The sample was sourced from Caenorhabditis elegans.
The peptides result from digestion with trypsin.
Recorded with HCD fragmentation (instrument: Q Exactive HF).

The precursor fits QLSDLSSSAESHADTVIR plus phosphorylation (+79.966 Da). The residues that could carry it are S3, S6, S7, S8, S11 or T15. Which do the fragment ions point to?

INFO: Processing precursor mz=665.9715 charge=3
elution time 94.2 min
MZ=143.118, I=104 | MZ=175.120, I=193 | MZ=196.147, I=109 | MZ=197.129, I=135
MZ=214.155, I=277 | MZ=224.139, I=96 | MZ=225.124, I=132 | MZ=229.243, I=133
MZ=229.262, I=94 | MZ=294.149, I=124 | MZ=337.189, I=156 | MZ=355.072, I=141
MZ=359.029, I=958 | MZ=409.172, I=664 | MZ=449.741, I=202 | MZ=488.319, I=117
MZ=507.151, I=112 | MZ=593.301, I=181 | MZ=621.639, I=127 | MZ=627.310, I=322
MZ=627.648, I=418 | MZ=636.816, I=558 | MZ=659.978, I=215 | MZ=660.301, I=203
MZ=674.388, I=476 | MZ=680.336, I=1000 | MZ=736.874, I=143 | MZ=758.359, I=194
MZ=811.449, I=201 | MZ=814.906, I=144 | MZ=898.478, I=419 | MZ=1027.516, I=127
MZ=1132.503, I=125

A fit to y13++ at 680.336 and y14++ at 736.874 is obtained with S3 and not with S6. Ion(s) y12++ at 636.816, y13++ at 680.336 and y14++ at 736.874: match for S3, no match for S7. S3, not S8, is consistent with y11++ at 593.301, y12++ at 636.816 and y13++ at 680.336. The peptide is QLS[Phospho]DLSSSAESHADTVIR; the site is S3.

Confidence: secure, 99%
Peaks accounted for:
680.336	y13++
636.816	y12++
674.388	y6
898.478	y8
214.155	a2
659.978	p-H2O+++
660.301	p-NH3+++
449.741	y8++
811.449	y7
175.120	y1
593.301	y11++
736.874	y14++
225.124	b2-NH3
1027.516	y9
488.319	y4
507.151	b4-NH3
224.139	b2-H2O